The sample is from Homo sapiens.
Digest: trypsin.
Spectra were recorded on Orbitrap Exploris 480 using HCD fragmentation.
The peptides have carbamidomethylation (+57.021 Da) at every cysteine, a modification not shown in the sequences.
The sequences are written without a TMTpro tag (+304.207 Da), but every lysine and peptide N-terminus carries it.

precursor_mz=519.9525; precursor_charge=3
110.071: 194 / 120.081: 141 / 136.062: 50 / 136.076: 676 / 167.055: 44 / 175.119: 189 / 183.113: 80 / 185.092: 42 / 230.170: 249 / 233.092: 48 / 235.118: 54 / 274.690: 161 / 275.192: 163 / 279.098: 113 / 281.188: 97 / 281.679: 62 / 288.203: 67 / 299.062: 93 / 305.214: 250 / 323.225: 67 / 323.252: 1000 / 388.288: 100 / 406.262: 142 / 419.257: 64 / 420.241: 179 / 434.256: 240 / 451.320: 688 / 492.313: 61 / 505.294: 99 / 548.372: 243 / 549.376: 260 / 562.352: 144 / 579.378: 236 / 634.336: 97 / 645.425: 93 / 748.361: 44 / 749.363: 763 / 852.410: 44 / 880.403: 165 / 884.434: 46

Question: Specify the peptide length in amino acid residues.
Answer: Length: 8 residues.

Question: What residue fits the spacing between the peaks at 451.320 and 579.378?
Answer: The observed gap, 128.058, agrees with the residue mass of glutamine (Q), 128.059.

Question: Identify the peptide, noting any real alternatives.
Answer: EAEDMVQK
Reliability: 99%

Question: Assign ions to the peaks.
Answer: y1 (451.320) | y2 (579.378) | b1 (434.256) | b2 (505.294) | b3 (634.336) | b4 (749.363) | b5 (880.403) | y2-NH3 (562.352) | y2-NH3++ (281.679) | a1 (406.262) | a5 (852.410) | cleaved tag (305.214)

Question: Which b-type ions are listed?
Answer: b1, b2, b3, b4 and b5.